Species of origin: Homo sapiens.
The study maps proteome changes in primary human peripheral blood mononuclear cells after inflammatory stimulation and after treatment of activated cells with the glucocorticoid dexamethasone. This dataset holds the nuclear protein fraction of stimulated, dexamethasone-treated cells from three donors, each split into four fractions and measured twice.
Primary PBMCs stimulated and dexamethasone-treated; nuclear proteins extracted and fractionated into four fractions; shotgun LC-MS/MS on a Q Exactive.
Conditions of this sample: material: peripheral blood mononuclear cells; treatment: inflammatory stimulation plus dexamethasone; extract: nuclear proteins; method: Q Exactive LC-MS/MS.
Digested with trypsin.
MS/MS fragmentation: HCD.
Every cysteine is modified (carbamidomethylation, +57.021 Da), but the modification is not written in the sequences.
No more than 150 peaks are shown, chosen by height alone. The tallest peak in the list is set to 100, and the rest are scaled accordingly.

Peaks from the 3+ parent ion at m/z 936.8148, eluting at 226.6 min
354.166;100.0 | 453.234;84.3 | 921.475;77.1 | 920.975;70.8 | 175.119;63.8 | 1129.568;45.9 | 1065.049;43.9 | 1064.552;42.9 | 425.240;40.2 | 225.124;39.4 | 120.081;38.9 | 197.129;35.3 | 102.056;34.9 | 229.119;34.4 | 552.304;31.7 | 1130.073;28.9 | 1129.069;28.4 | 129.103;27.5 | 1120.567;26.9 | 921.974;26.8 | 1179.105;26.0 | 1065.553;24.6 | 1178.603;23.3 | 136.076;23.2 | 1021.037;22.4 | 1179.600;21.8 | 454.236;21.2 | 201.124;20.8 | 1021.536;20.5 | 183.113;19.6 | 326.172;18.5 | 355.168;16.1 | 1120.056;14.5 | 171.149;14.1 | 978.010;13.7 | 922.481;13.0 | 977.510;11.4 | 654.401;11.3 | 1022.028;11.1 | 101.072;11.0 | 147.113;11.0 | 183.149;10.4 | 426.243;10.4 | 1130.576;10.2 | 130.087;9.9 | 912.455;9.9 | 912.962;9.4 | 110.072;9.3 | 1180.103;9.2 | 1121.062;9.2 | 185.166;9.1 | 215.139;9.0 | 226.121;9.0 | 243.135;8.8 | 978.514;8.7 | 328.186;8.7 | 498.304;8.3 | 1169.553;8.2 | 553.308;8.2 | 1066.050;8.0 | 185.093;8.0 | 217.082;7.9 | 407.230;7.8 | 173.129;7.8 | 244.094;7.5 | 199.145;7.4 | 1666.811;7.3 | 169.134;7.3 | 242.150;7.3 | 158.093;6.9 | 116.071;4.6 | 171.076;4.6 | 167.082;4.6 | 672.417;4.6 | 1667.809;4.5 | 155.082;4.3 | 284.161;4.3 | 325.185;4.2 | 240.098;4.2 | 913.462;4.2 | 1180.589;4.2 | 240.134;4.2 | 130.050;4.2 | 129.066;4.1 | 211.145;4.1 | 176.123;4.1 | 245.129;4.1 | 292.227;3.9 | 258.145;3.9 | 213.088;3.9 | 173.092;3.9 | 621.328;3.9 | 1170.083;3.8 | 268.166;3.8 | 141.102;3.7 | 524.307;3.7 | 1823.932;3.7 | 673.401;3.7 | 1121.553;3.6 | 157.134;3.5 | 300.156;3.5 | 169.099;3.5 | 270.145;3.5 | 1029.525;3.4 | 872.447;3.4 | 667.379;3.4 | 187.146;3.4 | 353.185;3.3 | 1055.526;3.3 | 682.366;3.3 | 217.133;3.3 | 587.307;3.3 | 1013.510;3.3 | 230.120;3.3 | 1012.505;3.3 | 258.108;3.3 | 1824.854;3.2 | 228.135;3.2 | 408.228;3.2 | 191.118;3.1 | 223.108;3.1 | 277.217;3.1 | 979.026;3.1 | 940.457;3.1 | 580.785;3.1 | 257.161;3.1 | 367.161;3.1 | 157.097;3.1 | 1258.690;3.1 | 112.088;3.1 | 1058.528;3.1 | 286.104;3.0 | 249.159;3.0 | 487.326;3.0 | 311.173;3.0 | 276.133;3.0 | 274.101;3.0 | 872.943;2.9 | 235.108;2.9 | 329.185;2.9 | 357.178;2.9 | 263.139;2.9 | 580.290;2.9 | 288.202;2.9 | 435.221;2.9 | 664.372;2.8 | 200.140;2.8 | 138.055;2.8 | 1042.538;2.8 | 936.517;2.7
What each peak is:
y1 +R	175.119
y5	672.417
y9++	580.290
y15++	872.447
y16++ +P	920.975
y17++ +I	977.510
y18++ +S	1021.037
y19++ +S	1064.552
y20++ +E	1129.069
y21++ +V	1178.603
b2 +[-17.0265]-QL	225.124
b3 +E	354.166
b4 +V	453.234
b5 +V	552.304
y1-NH3	158.093
y4-H2O	498.304
y5-H2O	654.401
y8-NH3	1013.510
y16-NH3	1823.932
y16-NH3++	912.455
y20-H2O++	1120.056
y20-NH3++	1120.567
y21-NH3++	1170.083
b4-H2O	435.221
a2	197.129
a3	326.172
a4	425.240
a5	524.307
int. VG-CO	129.103
int. VG	157.097
int. PS-H2O	167.082
int. VV-CO	171.149
int. SI-CO	173.129
int. SI-H2O	183.113
int. IP-CO	183.149
int. PS	185.093
int. VV	199.145
int. SI	201.124
int. IP	211.145
int. LE-CO	215.139
int. ES	217.082
int. EV	229.119
int. LE	243.135
int. EN	244.094
int. PSV	284.161
int. EVV	328.186
immonium Q	101.072
immonium E	102.056
immonium R-NH3	112.088
y1 isotope	176.123
int. EV isotope	230.120
b3 isotope	355.168
a4 isotope	426.243
b4 isotope	454.236
b5 isotope	553.308
y15++ isotope	872.943
y16-NH3++ isotope	912.962
y16-NH3++ 2nd isotope	913.462
y16++ isotope	921.475
y16++ 2nd isotope	921.974
y16++ 3rd isotope	922.481
y17++ isotope	978.010
y17++ 2nd isotope	978.514
y18++ isotope	1021.536
y19++ isotope	1065.049
y19++ 2nd isotope	1065.553
y19++ 3rd isotope	1066.050
y20-NH3++ isotope	1121.062
y20++ isotope	1129.568
y20++ 2nd isotope	1130.073
y20++ 3rd isotope	1130.576
y21++ isotope	1179.105
y21++ 2nd isotope	1179.600
y21++ 3rd isotope	1180.103
Assignment: [-17.0265]-QLEVVESSIPSVGLVEENEDRLIDR (0.90)
Modifications: cyclisation to pyroglutamate on the N-terminus
Chemical formula: C120H198N32O45
Theoretical neutral mass: 2807.4189 Da
Matched intensity: 79%
Source protein: Nesprin-1 (SYNE1, Q8NF91)
Location: 6704-6728
Species: Homo sapiens
Precursor neutral mass: 2807.423 Da